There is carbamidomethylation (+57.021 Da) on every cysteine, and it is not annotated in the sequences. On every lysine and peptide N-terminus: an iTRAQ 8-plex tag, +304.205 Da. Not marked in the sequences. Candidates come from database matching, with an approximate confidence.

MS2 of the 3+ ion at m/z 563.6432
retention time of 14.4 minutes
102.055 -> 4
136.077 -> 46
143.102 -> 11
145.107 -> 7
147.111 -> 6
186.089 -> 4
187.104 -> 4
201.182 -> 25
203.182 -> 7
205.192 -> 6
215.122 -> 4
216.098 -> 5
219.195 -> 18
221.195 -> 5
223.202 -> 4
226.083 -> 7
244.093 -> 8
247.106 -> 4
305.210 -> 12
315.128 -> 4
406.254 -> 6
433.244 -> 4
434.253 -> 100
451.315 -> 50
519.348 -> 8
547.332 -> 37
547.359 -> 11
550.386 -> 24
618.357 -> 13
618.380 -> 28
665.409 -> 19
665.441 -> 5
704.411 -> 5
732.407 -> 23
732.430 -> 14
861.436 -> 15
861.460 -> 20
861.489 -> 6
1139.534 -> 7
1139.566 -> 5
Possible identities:
#1 EIANEYDVK | near certain, 99%
Precursor mass error: -9.7 ppm
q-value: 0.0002
Source protein: Protein disulfide-isomerase (Ahy_A07g033739, A0A445C9Y8)
Location: 101-109
Organism: Arachis hypogaea
Neutral mass: 1687.908 Da
Order not shown by the fragments: none
Identified fragments: {"E immonium": 102.055, "Y immonium": 136.077, "internal AN": 186.089, "internal NE-CO": 216.098, "internal NE-H2O": 226.083, "internal NE": 244.093, "tag ion": 305.210, "internal ANE": 315.128, "a1": 406.254, "b1": 434.253, "y1": 451.315, "a2": 519.348, "b2": 547.332, "y2": 550.386, "b3": 618.380, "y3": 665.409, "b4": 732.430, "b5": 861.460, "b7": 1139.566}

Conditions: In terms of species, the sample is from Arachis hypogaea. Conditions of this sample: run type: fraction series; material: shell; extract: high-pH reversed-phase peptide fraction; itraq channels: mixed treatment conditions. Proteins were cut into peptides with trypsin. Instrument | TripleTOF 5600.